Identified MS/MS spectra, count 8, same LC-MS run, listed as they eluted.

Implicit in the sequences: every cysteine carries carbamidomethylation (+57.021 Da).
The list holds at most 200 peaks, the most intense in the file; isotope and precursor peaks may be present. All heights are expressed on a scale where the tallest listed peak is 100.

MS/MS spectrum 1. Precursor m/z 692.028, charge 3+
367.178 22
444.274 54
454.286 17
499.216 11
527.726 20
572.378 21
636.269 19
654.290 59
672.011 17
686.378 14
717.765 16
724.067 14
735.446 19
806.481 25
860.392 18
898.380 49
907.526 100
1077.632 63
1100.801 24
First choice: HPTGSSSPM[Oxidation]VGITAYKPLSK
Confidence in the match: 90%
Alternative assignments: none found
Calculated monoisotopic mass: 2073.0565 Da; Bond coverage: 9 of 19
Peak labels: 907.526 = y8+ | 1077.632 = y10+ | 654.290 = b7+ | 444.274 = y4+ | 898.380 = b9+ | 806.481 = y7+ | 572.378 = y5+ | 527.726 = b11++ | 636.269 = b7-H2O+ | 735.446 = y6+ | 499.216 = b10++

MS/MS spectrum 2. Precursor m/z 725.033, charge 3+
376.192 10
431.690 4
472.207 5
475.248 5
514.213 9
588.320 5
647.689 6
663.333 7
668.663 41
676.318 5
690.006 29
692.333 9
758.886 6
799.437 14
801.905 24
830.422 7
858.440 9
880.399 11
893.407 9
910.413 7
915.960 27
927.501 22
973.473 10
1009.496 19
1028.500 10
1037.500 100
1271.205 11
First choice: VGADDLSDSEKEKPNLVGDGK
Confidence in the match: 90%
Alternative assignments: none found
Calculated monoisotopic mass: 2172.0546 Da; Bond coverage: 7 of 20
Peak labels: 1037.500 = y20++ | 915.960 = y17++ | 801.905 = y15++ | 799.437 = y8+ | 973.473 = y18++ | 1028.500 = y20-H2O++ | 858.440 = y16++ | 475.248 = y5+

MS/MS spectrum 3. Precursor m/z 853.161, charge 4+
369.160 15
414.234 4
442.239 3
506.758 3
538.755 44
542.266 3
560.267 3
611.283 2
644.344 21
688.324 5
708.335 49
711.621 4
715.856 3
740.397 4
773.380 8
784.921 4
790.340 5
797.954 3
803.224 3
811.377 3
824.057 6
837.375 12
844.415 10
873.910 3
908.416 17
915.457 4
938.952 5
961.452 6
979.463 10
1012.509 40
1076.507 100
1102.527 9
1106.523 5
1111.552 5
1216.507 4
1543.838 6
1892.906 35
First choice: SIASNSQVSTKPTDM[Oxidation]VTEPSSGIPAAEPSTM[Oxidation]TR
Confidence in the match: 90%
Alternative assignments: none found
Calculated monoisotopic mass: 3408.6025 Da; Bond coverage: 9 of 32
Peak labels: 1076.507 = y10+ | 708.335 = y6+ | 538.755 = y10++ | 1012.509 = y10-CH4SO+ | 1892.906 = b18+ | 908.416 = y8+ | 837.375 = y7+ | 979.463 = y9+ | 844.415 = y8-CH4SO+ | 1102.527 = b22-NH3++ | 773.380 = b15-H2O++ | 961.452 = y9-H2O+ | 688.324 = b7+ | 414.234 = internal-STKP | 915.457 = y9-CH4SO+ | 560.267 = b6+ | 506.758 = y10-CH4SO++ | 873.910 = b17-NH3++ | 542.266 = b6-H2O+ | 611.283 = y5+

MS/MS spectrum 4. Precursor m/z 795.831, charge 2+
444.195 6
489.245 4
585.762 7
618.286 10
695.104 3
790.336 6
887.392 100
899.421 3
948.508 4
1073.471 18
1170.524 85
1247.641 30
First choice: SSDMPWPGDEGEQR
Confidence in the match: 90%
Alternative assignments: none found
Calculated monoisotopic mass: 1589.6416 Da; Bond coverage: 6 of 13
Peak labels: 887.392 = y8+ | 1170.524 = y10+ | 1073.471 = y9+ | 618.286 = y5+ | 585.762 = y10++ | 790.336 = y7+ | 444.195 = y8++ | 489.245 = y4+

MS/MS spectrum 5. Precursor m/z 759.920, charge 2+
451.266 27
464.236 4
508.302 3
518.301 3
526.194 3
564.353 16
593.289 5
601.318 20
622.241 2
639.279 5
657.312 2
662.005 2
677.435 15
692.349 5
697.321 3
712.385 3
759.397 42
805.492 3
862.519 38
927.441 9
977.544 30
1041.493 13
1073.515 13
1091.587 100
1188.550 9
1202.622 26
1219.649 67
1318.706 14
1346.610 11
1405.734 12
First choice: LSVQNDGQLIIYR
Confidence in the match: 99%
Alternative assignments: none found
Calculated monoisotopic mass: 1517.8202 Da; Bond coverage: 10 of 12
Peak labels: 1091.587 = y9+ | 1219.649 = y10+ | 862.519 = y7+ | 977.544 = y8+ | 451.266 = y3+ | 1202.622 = y10-NH3+ | 601.318 = y10-H2O++ | 564.353 = y4+ | 677.435 = y5+ | 1318.706 = y11+ | 1405.734 = y12+ | 805.492 = y6+ | 697.321 = b7-NH3+ | 657.312 = b6+

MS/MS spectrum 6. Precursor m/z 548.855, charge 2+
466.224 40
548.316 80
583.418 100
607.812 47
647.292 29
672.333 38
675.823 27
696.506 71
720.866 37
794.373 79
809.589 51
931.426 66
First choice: ASEILPLLLK
Confidence in the match: 90%
Alternative assignments: none found
Calculated monoisotopic mass: 1095.6903 Da; Bond coverage: 3 of 9
Peak labels: 583.418 = y5+ | 696.506 = y6+ | 809.589 = y7+

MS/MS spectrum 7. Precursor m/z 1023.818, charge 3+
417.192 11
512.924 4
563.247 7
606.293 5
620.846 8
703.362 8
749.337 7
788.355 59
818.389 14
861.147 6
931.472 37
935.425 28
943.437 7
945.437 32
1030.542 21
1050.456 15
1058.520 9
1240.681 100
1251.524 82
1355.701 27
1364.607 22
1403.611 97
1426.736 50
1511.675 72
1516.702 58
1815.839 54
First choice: DTISPSSIESQVSNIFISNDFPQSGDER
Confidence in the match: 90%
Alternative assignments: none found
Calculated monoisotopic mass: 3068.4211 Da; Bond coverage: 7 of 27
Peak labels: 1251.524 = y11+ | 1511.675 = y13+ | 788.355 = y7+ | 935.425 = y8+ | 1364.607 = y12+ | 1050.456 = y9+ | 563.247 = y5+

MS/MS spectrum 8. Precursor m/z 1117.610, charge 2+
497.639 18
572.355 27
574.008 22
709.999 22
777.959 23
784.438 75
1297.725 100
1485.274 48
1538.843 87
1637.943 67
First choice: DGDLPVVQITAELVPDIVGQR
Confidence in the match: 90%
Alternative assignments: none found
Calculated monoisotopic mass: 2233.1954 Da; Bond coverage: 5 of 20
Peak labels: 1297.725 = y12+ | 1538.843 = y14+ | 784.438 = y7+ | 1637.943 = y15+ | 572.355 = y5+

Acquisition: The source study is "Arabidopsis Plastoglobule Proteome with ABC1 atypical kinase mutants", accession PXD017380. Sampled organism(s): Arabidopsis thaliana. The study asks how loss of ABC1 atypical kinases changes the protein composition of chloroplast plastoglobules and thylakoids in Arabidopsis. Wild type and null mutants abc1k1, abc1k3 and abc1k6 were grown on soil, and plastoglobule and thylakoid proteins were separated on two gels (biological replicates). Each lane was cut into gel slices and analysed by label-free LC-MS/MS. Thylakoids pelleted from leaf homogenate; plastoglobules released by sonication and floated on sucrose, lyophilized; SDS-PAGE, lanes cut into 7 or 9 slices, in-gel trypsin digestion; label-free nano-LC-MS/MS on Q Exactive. The sample: strain: Col-0; time: 2.5 weeks growth; medium: soil, 16 hour photoperiod. The protein sample was treated with trypsin for digestion. Instrument for these spectra: Q Exactive.